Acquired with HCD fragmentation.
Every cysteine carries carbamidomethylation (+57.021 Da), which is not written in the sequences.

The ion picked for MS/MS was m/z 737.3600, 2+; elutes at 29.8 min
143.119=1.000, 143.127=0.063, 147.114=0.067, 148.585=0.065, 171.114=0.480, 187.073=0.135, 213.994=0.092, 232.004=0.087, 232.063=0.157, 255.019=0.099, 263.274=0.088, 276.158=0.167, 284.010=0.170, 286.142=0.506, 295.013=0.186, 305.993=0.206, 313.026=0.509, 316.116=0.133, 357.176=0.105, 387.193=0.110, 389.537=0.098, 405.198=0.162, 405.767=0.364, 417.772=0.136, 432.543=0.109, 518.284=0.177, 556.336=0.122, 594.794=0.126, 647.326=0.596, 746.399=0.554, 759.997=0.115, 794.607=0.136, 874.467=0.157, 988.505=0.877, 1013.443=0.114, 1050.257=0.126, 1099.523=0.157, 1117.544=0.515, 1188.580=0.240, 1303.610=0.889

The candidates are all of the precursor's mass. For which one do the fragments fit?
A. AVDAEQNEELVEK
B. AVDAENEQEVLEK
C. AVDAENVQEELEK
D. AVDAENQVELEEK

Candidate D.

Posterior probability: 99%
Assigned peaks: 147.114 [y1] | 276.158 [y2] | 405.198 [y3] | 518.284 [y4] | 647.326 [y5] | 746.399 [y6] | 874.467 [y7] | 988.505 [y8] | 1117.544 [y9] | 1188.580 [y10] | 594.794 [y10++] | 1303.610 [y11] | 171.114 [b2] | 286.142 [b3] | 357.176 [b4] | 387.193 [y3-H2O] | 1099.523 [y9-H2O] | 143.119 [a2] | 187.073 [int. DA] | 316.116 [int. DAE]